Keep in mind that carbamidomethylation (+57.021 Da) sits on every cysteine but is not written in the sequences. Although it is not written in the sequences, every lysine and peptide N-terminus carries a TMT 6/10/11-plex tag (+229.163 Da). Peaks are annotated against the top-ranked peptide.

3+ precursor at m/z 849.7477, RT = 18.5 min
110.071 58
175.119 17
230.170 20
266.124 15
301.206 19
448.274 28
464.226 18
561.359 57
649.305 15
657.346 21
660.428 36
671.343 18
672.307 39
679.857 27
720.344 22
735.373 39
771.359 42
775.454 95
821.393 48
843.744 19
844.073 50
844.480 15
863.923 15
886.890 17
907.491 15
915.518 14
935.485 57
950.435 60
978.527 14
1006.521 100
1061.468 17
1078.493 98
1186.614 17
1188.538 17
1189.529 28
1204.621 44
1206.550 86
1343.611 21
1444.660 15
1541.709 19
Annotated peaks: 175.119 -> y1, 464.226 -> y4, 649.305 -> y6, 720.344 -> y7, 821.393 -> y8, 950.435 -> y9, 1078.493 -> y10, 1206.550 -> y11, 1343.611 -> y12, 672.307 -> y12^2, 1444.660 -> y13, 1541.709 -> y14, 771.359 -> y14^2, 886.890 -> y16^2, 301.206 -> b1, 448.274 -> b2, 561.359 -> b3, 660.428 -> b4, 775.454 -> b5, 935.485 -> b6, 1006.521 -> b7, 1204.621 -> b9, 671.343 -> b10^2, 735.373 -> b11^2, 863.923 -> b13^2, 1061.468 -> y10-NH3, 1188.538 -> y11-H2O, 1189.529 -> y11-NH3, 1186.614 -> b9-H2O, 907.491 -> a6, 978.527 -> a7, 843.744 -> precursor-H2O^3, 844.073 -> precursor-NH3^3, 266.124 -> internal HQ, 110.071 -> H immonium, 230.170 -> cleaved tag
Sequence: AFIVDCAPTHQQETANAMASR
ID confidence: high, 99%
Elemental formula: C104[13C]4H172N31[15N]O35S2; Theoretical neutral mass: 2546.2209 Da; Error: +0.2 ppm; Explained intensity: 94%; Cleavages seen: 17 of 20; Source protein: General alpha-glucoside permease (CTHT_0027210, G0S6X5); Protein positions: 236-256; Order not fixed by the main ion series: N16-A17, M18-S20

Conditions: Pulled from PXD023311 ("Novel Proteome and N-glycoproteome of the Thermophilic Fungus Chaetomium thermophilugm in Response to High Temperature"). Sample from Thermochaetoides thermophila. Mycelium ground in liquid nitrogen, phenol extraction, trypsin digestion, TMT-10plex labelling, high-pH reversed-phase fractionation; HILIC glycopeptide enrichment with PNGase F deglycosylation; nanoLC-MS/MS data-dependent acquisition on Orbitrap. Experimental condition: strain: CGMCC 3.17990; material: mycelium; medium: CCM medium; time: 3 days growth; temperature: 30, 50 and 55 °C mixed in one TMT set; fraction: 1. The digestion used trypsin. Acquisition details: instrument Q Exactive Plus, fragmentation HCD.